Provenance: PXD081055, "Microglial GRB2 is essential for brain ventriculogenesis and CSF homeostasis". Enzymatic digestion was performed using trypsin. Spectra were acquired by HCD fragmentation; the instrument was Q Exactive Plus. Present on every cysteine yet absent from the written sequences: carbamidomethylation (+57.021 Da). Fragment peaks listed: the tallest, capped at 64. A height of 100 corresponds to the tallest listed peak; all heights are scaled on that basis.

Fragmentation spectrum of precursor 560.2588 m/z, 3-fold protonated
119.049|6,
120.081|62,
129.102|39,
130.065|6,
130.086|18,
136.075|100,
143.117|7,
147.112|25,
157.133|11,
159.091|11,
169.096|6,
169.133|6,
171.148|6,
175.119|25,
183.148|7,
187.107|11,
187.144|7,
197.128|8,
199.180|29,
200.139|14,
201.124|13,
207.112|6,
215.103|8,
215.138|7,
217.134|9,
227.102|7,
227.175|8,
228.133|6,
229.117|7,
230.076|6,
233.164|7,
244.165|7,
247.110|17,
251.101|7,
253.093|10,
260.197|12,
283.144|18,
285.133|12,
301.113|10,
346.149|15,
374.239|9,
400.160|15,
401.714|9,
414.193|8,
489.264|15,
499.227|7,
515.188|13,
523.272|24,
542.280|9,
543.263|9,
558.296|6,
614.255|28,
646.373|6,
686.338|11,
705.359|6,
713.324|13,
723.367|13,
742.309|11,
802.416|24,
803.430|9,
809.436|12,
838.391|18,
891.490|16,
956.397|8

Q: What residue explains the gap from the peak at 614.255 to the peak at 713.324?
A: The gap is 99.069, which matches valine (V), residue mass 99.068.

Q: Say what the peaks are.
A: 120.08 = immonium F | 129.10 = y1-18 | 130.09 = y1-17 | 136.08 = immonium Y | 147.11 = y1 | 187.11 = a2 | 215.10 = b2 | 260.20 = y2 | 301.11 = internal ADN | 374.24 = y3 | 400.16 = internal DFH | 489.26 = y4 | 499.23 = b4 | 515.19 = internal DFHD | 614.26 = b5 | 705.36 = y6-18 | 713.32 = b6 | 723.37 = y6 | 838.39 = y7

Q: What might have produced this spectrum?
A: VDFHDVQDYADNIK
Probability correct: 0.90

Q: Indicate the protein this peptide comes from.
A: Ras-related protein Rab-24 (Rab24, P35290), residues 134 to 147.

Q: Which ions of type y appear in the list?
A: y1, y2, y3, y4, y6 and y7.